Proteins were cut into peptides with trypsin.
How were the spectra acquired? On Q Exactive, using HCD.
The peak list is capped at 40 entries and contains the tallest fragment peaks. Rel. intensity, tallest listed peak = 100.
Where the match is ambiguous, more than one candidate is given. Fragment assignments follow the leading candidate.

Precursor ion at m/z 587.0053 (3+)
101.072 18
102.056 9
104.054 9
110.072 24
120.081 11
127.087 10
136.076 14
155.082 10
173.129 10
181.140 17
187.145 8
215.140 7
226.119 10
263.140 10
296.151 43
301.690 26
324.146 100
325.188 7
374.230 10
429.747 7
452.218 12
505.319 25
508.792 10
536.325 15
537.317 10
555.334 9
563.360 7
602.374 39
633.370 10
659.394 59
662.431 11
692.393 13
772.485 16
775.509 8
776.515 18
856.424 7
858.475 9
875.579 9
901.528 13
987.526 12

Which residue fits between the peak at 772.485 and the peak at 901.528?
The two peaks differ by 129.043; this matches glutamate (E), residue mass 129.043.

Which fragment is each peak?
y1+ +R[+6.0201] = 181.14; y4+ +PVQ = 505.32; y5+ +P = 602.37; y5++ = 301.69; y6+ +G = 659.39; y7+ +L = 772.49; y8+ +E = 901.53; b2+ +LT = 215.14; b5+ +IHA = 536.33; b6+ +P = 633.37; b8+ +PQ = 858.48; b8++ = 429.75; b9+ +E = 987.53; a2+ = 187.15; internal GP-CO = 127.09; internal GP = 155.08; internal PQ = 226.12; internal PVQ = 325.19; internal PPQE = 452.22; imm(Q) = 101.07; imm(E) = 102.06; imm(H) = 110.07

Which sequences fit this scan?
LTIHAPPQELGPPVQR[+6.0201]
Confidence in the match: 99%

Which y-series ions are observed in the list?
y1, y4, y5, y6, y7 and y8.

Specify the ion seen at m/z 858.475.
Ion: b8+. m/z: 858.475. Corresponds to the first 8 residues (LTIHAPPQ), charge 1+.

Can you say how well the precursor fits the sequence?
The expected m/z is 587.0034, making the error +3.2 ppm.

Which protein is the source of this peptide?
Nucleoprotein TPR (TPR, P12270), residues 2085 to 2100.